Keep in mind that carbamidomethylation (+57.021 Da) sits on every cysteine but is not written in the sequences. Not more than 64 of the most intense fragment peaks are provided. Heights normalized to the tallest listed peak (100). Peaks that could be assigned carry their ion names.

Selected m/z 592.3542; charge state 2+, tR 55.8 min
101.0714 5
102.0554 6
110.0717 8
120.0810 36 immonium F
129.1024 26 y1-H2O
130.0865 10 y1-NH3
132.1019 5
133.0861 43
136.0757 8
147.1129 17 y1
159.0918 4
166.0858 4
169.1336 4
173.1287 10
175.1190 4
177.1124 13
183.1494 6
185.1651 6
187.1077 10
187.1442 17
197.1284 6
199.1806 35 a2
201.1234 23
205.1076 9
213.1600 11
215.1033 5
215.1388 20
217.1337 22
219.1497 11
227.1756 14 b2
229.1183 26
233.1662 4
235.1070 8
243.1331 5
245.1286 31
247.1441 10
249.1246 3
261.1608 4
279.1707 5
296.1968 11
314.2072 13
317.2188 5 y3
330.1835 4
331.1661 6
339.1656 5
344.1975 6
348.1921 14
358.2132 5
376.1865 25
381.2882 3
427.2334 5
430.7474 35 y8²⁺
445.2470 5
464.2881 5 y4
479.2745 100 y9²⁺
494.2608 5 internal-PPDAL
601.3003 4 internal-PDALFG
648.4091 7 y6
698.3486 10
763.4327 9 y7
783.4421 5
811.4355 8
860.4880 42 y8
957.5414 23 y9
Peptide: LLPPDALFGIK (prob. 0.90)
Elemental formula: C58H94N12O14
Calculated mass: 1182.7012 Da
Mass error: -6.2 ppm
Explained intensity: 44%
Cleavages seen: 7 of 10

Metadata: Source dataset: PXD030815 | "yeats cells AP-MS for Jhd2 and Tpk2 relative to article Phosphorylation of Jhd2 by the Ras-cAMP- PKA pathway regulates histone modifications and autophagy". The sample comes from Saccharomyces cerevisiae. The proteins underwent trypsin digestion. Acquisition: HCD on Q Exactive HF.